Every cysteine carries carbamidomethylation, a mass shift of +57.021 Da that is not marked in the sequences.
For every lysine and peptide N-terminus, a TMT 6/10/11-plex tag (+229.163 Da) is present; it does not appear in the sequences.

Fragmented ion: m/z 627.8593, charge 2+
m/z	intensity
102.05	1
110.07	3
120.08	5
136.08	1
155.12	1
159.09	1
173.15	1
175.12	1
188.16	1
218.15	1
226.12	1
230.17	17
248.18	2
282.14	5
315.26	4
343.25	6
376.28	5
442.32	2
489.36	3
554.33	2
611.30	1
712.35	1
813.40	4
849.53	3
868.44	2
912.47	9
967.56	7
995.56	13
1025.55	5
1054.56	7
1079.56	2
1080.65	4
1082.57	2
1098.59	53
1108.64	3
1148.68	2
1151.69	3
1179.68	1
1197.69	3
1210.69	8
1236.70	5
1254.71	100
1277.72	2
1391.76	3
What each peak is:
230.17: cleaved tag
315.26: a(1)
343.25: b(1)
442.32: b(2)
611.30: y(6)
712.35: y(7)
813.40: y(8)
912.47: y(9)
967.56: a(7)
995.56: b(7)
1080.65: a(8)
1108.64: b(8)
1151.69: a(9)
1179.68: b(9)
1254.71: precursor
Call: LVTTVTEIAG and a sodium ion in place of a proton (+21.982 Da), position not fixed by the fragments (weak, 40%)

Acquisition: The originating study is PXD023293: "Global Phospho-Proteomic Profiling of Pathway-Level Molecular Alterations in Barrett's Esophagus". Origin (species): Homo sapiens. Experimental condition: material: esophageal biopsy; multiplexed: Barrett's esophagus, paired adjacent normal and non-Barrett's control biopsies. Proteins were cut into peptides with trypsin. Spectra were acquired on Q Exactive HF-X. Where isotope peaks gave a fragment's charge, it was converted to its singly charged m/z.